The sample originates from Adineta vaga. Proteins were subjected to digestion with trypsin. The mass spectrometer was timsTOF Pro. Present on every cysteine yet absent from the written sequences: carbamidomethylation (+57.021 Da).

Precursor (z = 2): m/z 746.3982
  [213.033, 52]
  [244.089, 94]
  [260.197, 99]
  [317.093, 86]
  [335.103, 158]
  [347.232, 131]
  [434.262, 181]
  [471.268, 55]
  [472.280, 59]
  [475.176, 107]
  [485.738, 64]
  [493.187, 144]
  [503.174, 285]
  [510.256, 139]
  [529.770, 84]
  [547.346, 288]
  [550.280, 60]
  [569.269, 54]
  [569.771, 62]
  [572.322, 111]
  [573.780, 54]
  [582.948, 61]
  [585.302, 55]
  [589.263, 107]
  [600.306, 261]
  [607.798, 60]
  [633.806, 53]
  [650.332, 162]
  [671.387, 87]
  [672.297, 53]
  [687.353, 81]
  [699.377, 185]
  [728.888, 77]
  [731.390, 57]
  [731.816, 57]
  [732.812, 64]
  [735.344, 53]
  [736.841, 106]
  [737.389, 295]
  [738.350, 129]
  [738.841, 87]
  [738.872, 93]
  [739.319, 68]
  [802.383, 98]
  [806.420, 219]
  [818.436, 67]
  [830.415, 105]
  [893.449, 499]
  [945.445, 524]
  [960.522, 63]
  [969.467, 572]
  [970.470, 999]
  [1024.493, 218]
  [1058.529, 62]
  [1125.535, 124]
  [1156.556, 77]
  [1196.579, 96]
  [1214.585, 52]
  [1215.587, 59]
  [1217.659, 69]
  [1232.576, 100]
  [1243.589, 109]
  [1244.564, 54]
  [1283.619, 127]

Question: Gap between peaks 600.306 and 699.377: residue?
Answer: The match is valine (V): gap 99.071, residue mass 99.068.

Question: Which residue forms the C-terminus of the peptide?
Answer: Lysine, symbol K.

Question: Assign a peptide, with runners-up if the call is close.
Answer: RSGAVEVMDLSSLK (0.99)

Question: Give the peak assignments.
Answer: {"260.20": "y2", "347.23": "y3", "434.26": "y4", "471.27": "b5", "529.77": "b10^2", "547.35": "y5", "600.31": "b6", "607.80": "b12-H2O^2", "671.39": "a7", "699.38": "b7", "737.39": "precursor-H2O^2", "830.42": "b8", "945.45": "b9", "1058.53": "b10", "1214.59": "b12-H2O", "1215.59": "b12-H2O M+1"}

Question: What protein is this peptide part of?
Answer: Uncharacterized protein (BJG266_LOCUS6046, A0A815LQN4, Adineta steineri), residues 301 to 314; it is shared, with other genes numbering 1.

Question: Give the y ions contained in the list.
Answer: y2, y3, y4 and y5.

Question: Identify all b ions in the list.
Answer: b5, b6, b7, b8, b9 and b10.

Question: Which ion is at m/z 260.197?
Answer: Peak at m/z 260.197, assigned y2: the last 2 residues (LK), charge 1+.